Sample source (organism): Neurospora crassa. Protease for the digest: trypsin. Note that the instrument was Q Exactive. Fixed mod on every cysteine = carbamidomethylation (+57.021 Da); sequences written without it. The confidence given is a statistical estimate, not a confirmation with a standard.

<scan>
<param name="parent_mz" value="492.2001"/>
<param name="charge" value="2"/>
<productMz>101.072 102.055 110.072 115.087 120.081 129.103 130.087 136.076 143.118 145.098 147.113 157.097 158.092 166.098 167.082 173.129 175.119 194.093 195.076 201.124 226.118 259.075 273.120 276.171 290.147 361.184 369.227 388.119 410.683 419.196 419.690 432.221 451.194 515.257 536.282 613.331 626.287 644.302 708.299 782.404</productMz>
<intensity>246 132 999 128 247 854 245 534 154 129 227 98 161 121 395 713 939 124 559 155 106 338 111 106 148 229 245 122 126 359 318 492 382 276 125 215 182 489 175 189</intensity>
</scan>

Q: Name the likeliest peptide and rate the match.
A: QM[Oxidation]EM[Oxidation]AADR
Estimated confidence: 0.99

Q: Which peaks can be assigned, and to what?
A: 101.072 [a1] | 102.055 [imm(E)] | 158.092 [y1-NH3] | 175.119 [y1] | 259.075 [b2-NH3] | 273.120 [y2-NH3] | 290.147 [y2] | 361.184 [y3] | 388.119 [b3-NH3] | 432.221 [y4] | 515.257 [y5-CH4SO] | 644.302 [y6-CH4SO] | 708.299 [y6]

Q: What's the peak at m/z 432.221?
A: The signal at m/z 432.221 corresponds to y4, namely the last 4 residues (AADR), charge 1+.

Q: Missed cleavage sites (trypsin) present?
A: It has none.

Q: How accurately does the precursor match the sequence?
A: That is an error of +0.8 ppm, since the calculated m/z is 492.1997.